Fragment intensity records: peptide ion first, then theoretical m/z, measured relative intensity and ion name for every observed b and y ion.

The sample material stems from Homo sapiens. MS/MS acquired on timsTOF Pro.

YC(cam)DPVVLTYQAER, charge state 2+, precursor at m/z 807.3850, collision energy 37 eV
324.101 612 b2
375.199 439 y3
439.128 779 b3
503.257 460 y4
536.181 549 b4
635.249 570 b5
666.321 575 y5
734.318 675 b6
767.368 225 y6
847.402 439 b7
880.452 999 y7
979.521 617 y8
1078.589 314 y9
1175.642 382 y10
1290.669 314 y11

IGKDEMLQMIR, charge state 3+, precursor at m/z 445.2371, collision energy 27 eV
210.125 57 y3^2+
272.142 95 b5^2+
288.203 102 y2
299.208 75 b3
337.663 92 b6^2+
396.217 142 y6^2+
414.235 54 b4
419.243 446 y3
458.234 96 b8^2+
543.277 284 b5
547.302 999 y4
580.296 99 b10^2+
582.299 89 y9^2+
610.810 63 y10^2+
660.386 404 y5
674.318 247 b6
787.402 131 b7
791.427 89 y6
915.460 56 b8
920.469 153 y7
1035.496 139 y8

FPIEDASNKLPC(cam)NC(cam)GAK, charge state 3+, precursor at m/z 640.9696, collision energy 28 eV
245.128 97 b2
403.668 557 y7^2+
487.255 416 b4
558.290 999 b10^2+
660.313 796 y12^2+
673.319 575 b6
709.276 787 y6
782.348 884 y14^2+
806.328 884 y7
838.890 858 y15^2+
919.412 88 y8
1002.489 575 b9

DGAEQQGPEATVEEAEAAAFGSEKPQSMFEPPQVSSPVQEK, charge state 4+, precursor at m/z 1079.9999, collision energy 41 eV
244.093 279 b3
373.135 193 b4
404.214 415 y3
501.194 304 b5
549.793 79 y10^2+
598.320 999 y11^2+
600.335 444 y5
629.253 272 b6
662.841 286 y12^2+
686.274 272 b7
687.367 394 y6
774.399 297 y7
783.327 140 b8
845.411 283 y15^2+
873.468 540 y8
912.369 183 b9
957.967 283 y17^2+
983.406 197 b10
1084.454 208 b11
1098.579 354 y10
1158.562 161 y21^2+
1195.632 340 y11
1202.033 358 b24^2+
1232.097 301 y22^2+
1250.559 172 b25^2+
1267.615 233 y23^2+
1324.674 218 y12
1561.680 208 b30^2+

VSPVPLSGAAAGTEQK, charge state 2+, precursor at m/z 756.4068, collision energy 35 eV
383.229 999 b4
480.282 607 b5
704.357 661 y7
832.416 324 y9
919.448 702 y10
1129.585 270 y12

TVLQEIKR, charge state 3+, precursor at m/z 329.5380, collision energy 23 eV
303.214 339 y2
337.203 415 y5^2+
416.298 437 y3
545.341 348 y4
673.399 999 y5
786.483 210 y6

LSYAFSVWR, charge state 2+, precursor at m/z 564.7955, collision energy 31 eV
361.198 62 y2
364.187 127 b3
460.267 200 y3
547.299 735 y4
582.292 127 b5
694.367 999 y5
765.404 656 y6
928.468 321 y7
1015.500 498 y8

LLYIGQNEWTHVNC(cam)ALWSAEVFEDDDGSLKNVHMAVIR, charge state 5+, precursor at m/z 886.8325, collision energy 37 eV
227.175 837 b2
390.239 421 b3
458.309 590 y4
503.323 415 b4
534.311 385 y9^2+
560.344 349 b5
589.349 493 y5
634.369 632 y11^2+
662.880 716 y12^2+
720.393 704 y13^2+
726.408 373 y6
777.906 626 y14^2+
784.896 397 b13^2+
825.476 271 y7
835.420 536 y15^2+
899.941 554 y16^2+
900.430 999 b15^2+
931.488 217 b8
939.519 349 y8
956.972 481 b16^2+
973.475 548 y17^2+
1023.010 60 y18^2+
1067.614 572 y9
1087.531 415 y19^2+
1123.050 433 y20^2+
1166.566 475 y21^2+

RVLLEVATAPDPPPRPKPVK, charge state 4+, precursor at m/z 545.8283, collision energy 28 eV
343.234 347 y3
369.261 272 b3
391.250 478 b7^2+
411.271 341 y7^2+
441.774 672 b8^2+
459.798 498 y8^2+
482.345 164 b4
508.324 789 y9^2+
568.382 236 y5
611.388 999 b5
614.364 400 y11^2+
649.883 501 y12^2+
700.406 285 y13^2+
710.456 357 b6
728.912 29 b14^2+
735.925 357 y14^2+
781.493 291 b7
821.536 164 y7
882.541 242 b8
918.588 419 y8
953.578 272 b9
1015.641 200 y9
1165.658 305 b11

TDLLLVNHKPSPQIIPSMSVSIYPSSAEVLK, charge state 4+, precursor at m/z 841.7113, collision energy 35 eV
415.735 693 y8^2+
443.250 348 b4
488.308 156 y4
497.266 530 y9^2+
556.334 409 b5
559.345 274 y5
646.377 146 y6
655.403 160 b6
722.401 512 b13^2+
733.409 313 y7
778.943 256 b14^2+
830.462 999 y8
835.485 398 b15^2+
927.528 220 b17^2+
993.048 32 b18^2+
993.525 316 y9
1036.564 377 b19^2+
1086.098 263 b20^2+
1106.609 185 y10
1129.614 260 b21^2+
1131.652 132 b10
1186.156 110 b22^2+
1193.641 139 y11

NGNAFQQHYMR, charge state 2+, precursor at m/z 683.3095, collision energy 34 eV
286.115 457 b3
306.159 626 y2
357.152 703 b4
469.223 999 y3
504.220 183 b5
606.282 535 y4
734.340 668 y5
760.337 436 b7
862.399 267 y6
1009.467 324 y7
1060.459 394 b9
1080.504 155 y8
1194.547 253 y9

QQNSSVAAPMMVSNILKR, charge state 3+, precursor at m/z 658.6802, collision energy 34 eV
257.124 621 b2
416.298 164 y3
529.382 300 y4
594.833 842 y10^2+
630.352 507 y11^2+
643.425 414 y5
644.300 514 b6
715.337 407 b7
730.457 999 y6
758.921 521 y14^2+
786.374 285 b8
829.525 599 y7
859.458 657 y16^2+
960.566 164 y8
1091.606 435 y9
1188.659 450 y10
1330.733 235 y12